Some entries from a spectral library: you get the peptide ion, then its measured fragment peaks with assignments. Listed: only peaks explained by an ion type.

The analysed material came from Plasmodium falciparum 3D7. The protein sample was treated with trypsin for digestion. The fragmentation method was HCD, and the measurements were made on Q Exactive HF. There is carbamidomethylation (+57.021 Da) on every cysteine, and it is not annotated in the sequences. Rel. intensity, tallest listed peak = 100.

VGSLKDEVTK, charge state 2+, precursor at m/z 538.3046
129.1025: 100 (a2)
84.0814: 71 (immonium K-NH3)
86.0971: 62 (immonium L/I)
147.1130: 47 (y1)
130.0866: 30 (y1-NH3)
248.1614: 21 (y2)
226.1190: 13 (b3-H2O)
244.1287: 13 (b3)
157.0973: 12 (b2)
488.7667: 12 (y9(2+))
84.0449: 12 (immonium E-H2O)
719.3914: 11 (y6)
591.2979: 11 (y5)
173.1288: 10 (internal SL-CO)
102.0555: 8 (immonium E)
230.1498: 7 (y2-H2O)
258.1445: 7 (internal GSL)
88.0396: 7 (immonium D)
828.4413: 6 (b8)
216.1356: 6 (a3)
573.2845: 6 (y5-H2O)
245.0782: 5 (internal DE)
329.2187: 5 (y3-H2O)
347.2284: 5 (y3)
729.3662: 5 (b7)
201.1241: 4 (internal SL)
Probability: 99%